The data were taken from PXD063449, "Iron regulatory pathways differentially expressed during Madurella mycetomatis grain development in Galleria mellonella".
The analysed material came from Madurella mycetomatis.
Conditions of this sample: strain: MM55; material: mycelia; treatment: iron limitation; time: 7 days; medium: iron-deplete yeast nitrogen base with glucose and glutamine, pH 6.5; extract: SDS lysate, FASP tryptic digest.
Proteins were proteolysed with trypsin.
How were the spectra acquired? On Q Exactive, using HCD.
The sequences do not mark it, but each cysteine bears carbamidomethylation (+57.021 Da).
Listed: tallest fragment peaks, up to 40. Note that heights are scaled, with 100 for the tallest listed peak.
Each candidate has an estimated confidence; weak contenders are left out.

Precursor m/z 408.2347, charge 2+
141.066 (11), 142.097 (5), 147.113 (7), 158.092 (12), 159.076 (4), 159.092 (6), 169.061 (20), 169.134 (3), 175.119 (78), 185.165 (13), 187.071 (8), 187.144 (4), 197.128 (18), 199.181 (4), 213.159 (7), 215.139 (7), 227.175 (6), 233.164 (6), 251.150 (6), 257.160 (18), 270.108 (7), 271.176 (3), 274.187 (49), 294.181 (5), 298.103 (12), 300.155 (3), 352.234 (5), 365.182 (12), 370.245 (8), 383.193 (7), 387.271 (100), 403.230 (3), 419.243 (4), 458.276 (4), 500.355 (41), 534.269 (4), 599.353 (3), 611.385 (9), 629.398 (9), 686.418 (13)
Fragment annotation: y1-NH3 at 158.092, a2 at 159.076, b2-H2O at 169.061, y1 at 175.119, int. LV-CO at 185.165, b2 at 187.071, int. IL-CO at 199.181, int. LV at 213.159, int. IL at 227.175, y2-NH3 at 257.160, y2 at 274.187, b3-H2O at 298.103, int. GEI at 300.155, y3-NH3 at 370.245, y3 at 387.271, y4 at 500.355, y5-H2O at 611.385, y5 at 629.398, y6 at 686.418
Potential peptides:
1. EGEILVR: confident
Modifications: none; Calculated monoisotopic mass: 814.4549 Da; Cleavages seen: 6 of 6; Source protein: Probable quinone oxidoreductase (MMYC01_205872, A0A175W4P2); Location: 36-42; Protein's organism: Madurella mycetomatis; Measured neutral mass: 814.455 Da